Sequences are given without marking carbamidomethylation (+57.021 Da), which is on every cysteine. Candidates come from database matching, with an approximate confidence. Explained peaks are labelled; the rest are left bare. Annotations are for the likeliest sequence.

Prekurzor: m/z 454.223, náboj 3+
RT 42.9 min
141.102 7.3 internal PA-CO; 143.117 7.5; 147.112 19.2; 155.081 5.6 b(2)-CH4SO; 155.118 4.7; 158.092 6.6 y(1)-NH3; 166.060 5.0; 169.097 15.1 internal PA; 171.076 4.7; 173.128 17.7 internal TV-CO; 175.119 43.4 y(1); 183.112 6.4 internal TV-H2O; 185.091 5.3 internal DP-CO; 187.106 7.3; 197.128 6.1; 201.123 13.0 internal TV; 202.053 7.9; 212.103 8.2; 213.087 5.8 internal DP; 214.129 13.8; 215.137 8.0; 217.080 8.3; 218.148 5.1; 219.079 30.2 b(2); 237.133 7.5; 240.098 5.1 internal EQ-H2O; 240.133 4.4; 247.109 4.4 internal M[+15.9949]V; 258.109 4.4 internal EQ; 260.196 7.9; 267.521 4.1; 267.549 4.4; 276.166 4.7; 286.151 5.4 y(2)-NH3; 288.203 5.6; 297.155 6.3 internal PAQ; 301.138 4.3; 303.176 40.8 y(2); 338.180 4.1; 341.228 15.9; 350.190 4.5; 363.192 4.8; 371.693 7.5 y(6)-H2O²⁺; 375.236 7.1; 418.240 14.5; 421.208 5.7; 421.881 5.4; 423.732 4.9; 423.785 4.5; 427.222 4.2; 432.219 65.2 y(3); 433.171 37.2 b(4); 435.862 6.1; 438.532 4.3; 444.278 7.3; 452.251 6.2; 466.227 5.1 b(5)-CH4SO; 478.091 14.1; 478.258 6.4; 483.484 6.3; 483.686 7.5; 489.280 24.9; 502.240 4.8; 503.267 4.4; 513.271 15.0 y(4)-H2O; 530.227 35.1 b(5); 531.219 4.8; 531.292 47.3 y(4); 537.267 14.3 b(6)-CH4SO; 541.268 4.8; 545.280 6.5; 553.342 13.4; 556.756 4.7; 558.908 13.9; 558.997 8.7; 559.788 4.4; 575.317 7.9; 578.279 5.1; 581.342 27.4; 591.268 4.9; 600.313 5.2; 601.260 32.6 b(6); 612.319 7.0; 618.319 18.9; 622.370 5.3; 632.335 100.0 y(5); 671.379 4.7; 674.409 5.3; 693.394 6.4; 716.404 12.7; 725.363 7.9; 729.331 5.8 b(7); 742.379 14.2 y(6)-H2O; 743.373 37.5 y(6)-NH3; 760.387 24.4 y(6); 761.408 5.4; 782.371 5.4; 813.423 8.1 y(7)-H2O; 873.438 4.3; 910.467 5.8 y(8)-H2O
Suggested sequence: AM[+15.9949]VDPAQTVEQR
Est. probability: 99%
Elemental formula: C55H93N17O21S | Theoretical neutral mass: 1359.6453 Da | Bonds covered: 9 of 11 | Source protein: Carnitine O-palmitoyltransferase 1, liver isoform (CPT1A, P50416) | Location: 618-629 | Neutral mass: 1359.647 Da | Order taken from the database: A1-M2, V3-D4

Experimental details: The sample comes from Homo sapiens. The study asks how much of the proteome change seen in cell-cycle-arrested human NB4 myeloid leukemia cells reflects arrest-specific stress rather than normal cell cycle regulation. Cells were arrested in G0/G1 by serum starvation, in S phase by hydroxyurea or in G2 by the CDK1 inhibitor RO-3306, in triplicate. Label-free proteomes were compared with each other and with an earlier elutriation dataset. Experimental condition: strain: NB4; material: cells; medium: RPMI-1640; method: label-free nanoLC-MS/MS, Q Exactive, Top10 HCD. Digestion of the proteins employed trypsin. Fragment ions were generated by HCD.